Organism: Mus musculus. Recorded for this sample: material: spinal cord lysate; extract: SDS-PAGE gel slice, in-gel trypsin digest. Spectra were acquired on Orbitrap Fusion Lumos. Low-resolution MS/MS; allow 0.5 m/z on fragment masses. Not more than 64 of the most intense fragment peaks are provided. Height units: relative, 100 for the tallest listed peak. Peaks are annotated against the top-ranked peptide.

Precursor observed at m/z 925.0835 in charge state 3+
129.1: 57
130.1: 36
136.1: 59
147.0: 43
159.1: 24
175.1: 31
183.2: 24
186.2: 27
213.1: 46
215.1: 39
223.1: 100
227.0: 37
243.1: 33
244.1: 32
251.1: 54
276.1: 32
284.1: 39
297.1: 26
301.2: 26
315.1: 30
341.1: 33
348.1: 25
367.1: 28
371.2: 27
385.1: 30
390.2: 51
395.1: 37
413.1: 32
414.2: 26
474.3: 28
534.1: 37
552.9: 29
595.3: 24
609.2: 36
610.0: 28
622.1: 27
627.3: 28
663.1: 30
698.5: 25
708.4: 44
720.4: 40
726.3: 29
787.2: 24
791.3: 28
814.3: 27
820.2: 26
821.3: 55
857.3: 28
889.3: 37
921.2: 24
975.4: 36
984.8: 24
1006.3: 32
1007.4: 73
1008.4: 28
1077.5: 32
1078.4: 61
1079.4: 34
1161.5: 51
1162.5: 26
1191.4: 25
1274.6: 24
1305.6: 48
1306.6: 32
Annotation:
m/z 147.0: y1
m/z 348.1: y4
m/z 534.1: y6
m/z 663.1: y7
m/z 791.3: y8
m/z 975.4: y10
m/z 552.9: y11++
m/z 1161.5: y12
m/z 1274.6: y13
m/z 857.3: y16++
m/z 251.1: b2
m/z 627.3: b6
m/z 726.3: b7
m/z 889.3: b8
m/z 595.3: b11++
m/z 129.1: y1-H2O
m/z 223.1: a2
m/z 136.1: immonium Y
m/z 1162.5: y12 M+1
Rank 1: HIDCASVYGNET[Phospho]EIGEALKESVGSGK
Est. probability: 95%
Not ruled out: none
PTMs: phosphorylation on T12
Elemental formula: C113H182N31O46PS
Mass error: -1.0 ppm
Cleavages seen: 15 of 25
From protein: Aldo-keto reductase family 1 member A1 (Akr1a1, Q9JII6)
Organism: Mus musculus